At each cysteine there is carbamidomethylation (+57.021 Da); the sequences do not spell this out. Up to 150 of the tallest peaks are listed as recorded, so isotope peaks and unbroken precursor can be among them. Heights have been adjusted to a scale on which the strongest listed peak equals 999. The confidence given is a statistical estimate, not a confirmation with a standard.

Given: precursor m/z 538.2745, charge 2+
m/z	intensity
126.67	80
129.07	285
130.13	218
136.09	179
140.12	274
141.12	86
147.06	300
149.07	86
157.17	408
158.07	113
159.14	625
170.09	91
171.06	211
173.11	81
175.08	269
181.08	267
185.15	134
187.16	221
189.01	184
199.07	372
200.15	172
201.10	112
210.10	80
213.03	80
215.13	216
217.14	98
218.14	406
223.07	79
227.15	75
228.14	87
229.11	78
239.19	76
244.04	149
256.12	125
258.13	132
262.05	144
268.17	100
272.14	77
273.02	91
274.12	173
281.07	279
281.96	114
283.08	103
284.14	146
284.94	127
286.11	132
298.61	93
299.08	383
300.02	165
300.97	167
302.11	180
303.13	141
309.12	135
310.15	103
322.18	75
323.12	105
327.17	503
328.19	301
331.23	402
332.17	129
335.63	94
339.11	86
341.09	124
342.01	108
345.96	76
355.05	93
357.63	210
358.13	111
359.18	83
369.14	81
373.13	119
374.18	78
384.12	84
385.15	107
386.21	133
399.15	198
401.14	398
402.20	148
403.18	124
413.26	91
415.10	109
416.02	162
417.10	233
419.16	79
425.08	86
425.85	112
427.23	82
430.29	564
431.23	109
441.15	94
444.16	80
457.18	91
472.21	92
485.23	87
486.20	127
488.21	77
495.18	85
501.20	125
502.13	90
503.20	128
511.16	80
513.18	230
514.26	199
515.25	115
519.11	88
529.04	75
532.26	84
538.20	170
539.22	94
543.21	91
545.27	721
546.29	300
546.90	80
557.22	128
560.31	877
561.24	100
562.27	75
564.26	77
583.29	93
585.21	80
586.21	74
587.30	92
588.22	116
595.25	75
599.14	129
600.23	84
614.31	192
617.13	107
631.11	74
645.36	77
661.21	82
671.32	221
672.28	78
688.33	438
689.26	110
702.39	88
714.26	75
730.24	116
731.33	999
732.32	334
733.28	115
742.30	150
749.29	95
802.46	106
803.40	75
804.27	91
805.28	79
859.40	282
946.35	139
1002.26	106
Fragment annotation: 147.06: y1 +K, 218.14: y2 +A, 331.23: y3 +L, 430.29: y4 +V, 545.27: y5 +D, 731.33: y6 +W, 802.46: y7 +A, 859.40: y8 +G, 946.35: y9 +S, 274.12: b3 +ESG, 129.07: y1-H2O, 413.26: y4-NH3, 714.26: y6-NH3, 199.07: b2-H2O, 256.12: b3-H2O, 327.17: b4-H2O, 513.18: b5-H2O, 189.01: a2, 159.14: Imm-W, 431.23: y4 isotope, 546.29: y5 isotope, 732.32: y6 isotope
First choice: ESGAWDVLAK
Reliability: confident, 99%
Modified residues: none; Chemical formula: C48H74N12O16; Mass error: -0.1 ppm; Bond coverage: 9 of 9; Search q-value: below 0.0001

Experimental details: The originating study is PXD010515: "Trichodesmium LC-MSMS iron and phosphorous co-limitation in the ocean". The biological material was derived from Trichodesmium erythraeum IMS101. Experimental condition: strain: IMS101. Proteins were digested with trypsin. The data come from Orbitrap Fusion. Low-resolution MS/MS; allow 0.5 m/z on fragment masses.